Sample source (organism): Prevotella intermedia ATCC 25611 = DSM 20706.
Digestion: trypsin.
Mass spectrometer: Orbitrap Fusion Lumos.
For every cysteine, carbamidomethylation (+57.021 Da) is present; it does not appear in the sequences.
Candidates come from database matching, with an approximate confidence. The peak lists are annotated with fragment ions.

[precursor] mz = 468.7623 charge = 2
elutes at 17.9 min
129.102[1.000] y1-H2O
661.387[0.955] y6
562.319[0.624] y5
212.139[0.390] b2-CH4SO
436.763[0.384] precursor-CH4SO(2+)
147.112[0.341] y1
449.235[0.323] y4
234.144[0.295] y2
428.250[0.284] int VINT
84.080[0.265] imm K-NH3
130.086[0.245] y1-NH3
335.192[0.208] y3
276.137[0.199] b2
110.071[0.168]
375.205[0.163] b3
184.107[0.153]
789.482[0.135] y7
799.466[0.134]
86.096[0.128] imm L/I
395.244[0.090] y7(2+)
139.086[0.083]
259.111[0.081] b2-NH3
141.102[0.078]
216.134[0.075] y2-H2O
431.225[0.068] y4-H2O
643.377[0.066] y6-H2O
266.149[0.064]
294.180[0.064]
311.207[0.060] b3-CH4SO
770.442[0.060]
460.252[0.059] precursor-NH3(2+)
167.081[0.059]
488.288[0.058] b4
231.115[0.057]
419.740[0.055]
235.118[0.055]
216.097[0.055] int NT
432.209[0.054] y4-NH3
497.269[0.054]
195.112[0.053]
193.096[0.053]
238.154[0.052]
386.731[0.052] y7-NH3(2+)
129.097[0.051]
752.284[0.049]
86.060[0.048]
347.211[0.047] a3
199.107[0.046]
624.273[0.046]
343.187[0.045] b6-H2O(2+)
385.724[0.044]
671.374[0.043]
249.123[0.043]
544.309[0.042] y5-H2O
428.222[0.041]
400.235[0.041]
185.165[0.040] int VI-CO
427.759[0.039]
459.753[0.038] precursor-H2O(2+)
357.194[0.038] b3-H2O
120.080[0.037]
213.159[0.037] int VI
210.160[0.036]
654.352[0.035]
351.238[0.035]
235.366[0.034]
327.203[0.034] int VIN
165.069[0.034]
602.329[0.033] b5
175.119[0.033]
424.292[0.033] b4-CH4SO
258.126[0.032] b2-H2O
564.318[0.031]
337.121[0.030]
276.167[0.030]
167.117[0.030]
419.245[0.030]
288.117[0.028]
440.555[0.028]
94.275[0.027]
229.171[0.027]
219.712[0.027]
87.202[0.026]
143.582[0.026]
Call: M[+15.9949]KVINTSK [0.99]
PTMs: oxidation on M1
Formula: C39H73N11O13S
Monoisotopic mass: 935.5110 Da
Mass error: -1.0 ppm
Share of listed intensity explained: 75%
Backbone bonds with an ion: 7 of 7
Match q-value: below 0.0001
Order taken from the database: none